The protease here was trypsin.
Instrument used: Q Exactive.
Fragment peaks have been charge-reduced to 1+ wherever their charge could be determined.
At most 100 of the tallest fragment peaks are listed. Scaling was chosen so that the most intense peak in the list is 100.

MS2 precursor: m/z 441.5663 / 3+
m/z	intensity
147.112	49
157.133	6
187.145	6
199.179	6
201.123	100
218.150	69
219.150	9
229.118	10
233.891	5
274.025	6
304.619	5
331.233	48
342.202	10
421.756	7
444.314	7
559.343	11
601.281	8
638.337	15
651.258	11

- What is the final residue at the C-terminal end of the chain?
  K, that is, lysine.

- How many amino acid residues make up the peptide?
  A total of 11 residues.

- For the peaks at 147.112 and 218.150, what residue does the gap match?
  The separation is 71.038, consistent with alanine (A) at residue mass 71.037.

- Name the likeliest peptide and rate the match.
  DIKDEYDIIAK
Assignment confidence: confident
Close rivals: none close

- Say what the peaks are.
    201.123 a2
  218.150 y2
  147.112 y1
  331.233 y3
  559.343 y5
  229.118 b2
  342.202 internal-DII
  601.281 b5
  444.314 y4

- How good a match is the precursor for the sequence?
  m/z calculated: 441.5661. Resulting error: +0.4 ppm.

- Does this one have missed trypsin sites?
  1, located after K3.